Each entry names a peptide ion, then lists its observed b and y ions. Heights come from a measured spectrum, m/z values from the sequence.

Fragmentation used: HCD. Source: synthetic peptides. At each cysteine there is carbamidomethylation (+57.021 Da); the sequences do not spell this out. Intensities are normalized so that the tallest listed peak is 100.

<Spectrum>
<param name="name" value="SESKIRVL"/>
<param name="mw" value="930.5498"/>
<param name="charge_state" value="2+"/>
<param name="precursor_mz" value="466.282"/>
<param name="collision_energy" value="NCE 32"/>
<mz>132.102 217.082 304.114 314.729 351.201 358.245 387.271 400.735 422.766 500.355 545.293 628.450 701.394 715.482 844.525</mz>
<h>7 32 3 6 12 38 19 5 4 56 2 25 2 100 3</h>
<assignment>"y1" "b2" "b3" "y5^2+" "b6^2+" "y6^2+" "y3" "b7^2+" "y7^2+" "y4" "b5" "y5" "b6" "y6" "y7"</assignment>
</Spectrum>

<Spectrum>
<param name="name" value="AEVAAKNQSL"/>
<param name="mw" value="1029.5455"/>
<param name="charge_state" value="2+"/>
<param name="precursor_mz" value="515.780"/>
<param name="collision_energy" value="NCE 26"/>
<mz>132.102 201.087 219.134 300.155 347.193 371.193 415.740 442.230 450.233 461.235 589.330 660.367 684.367 731.405 812.426 830.473 899.458</mz>
<h>7 100 13 40 1 12 19 6 6 4 18 55 3 89 13 56 6</h>
<assignment>"y1" "b2" "y2" "b3" "y3" "b4" "y8^2+" "b5" "b9^2+" "y4" "y5" "y6" "b7" "y7" "b8" "y8" "b9"</assignment>
</Spectrum>

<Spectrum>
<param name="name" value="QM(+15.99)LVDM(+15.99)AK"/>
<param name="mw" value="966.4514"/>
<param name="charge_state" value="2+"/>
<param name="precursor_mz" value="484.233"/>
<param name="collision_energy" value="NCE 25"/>
<mz>147.113 218.150 276.101 346.686 365.185 389.185 420.204 480.212 488.254 579.281 603.281 692.365 839.400</mz>
<h>6 6 12 7 16 2 5 100 1 57 1 66 4</h>
<assignment>"y1" "y2" "b2" "y6^2+" "y3" "b3" "y7^2+" "y4" "b4" "y5" "b5" "y6" "y7"</assignment>
</Spectrum>

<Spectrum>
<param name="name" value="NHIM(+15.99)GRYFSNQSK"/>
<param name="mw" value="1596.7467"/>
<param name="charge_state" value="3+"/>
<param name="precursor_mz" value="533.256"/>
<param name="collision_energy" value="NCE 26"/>
<mz>147.113 234.145 252.109 363.179 365.193 518.245 543.770 563.278 617.288 618.783 673.830 682.812 710.347 726.328 742.359 873.410</mz>
<h>10 9 47 4 13 4 7 6 32 10 100 14 2 9 4 2</h>
<assignment>"y1" "y2" "b2" "b6^2+" "b3" "b8^2+" "y9^2+" "y5" "y10^2+" "b10^2+" "y11^2+" "b11^2+" "y6" "b12^2+" "y12^2+" "y7"</assignment>
</Spectrum>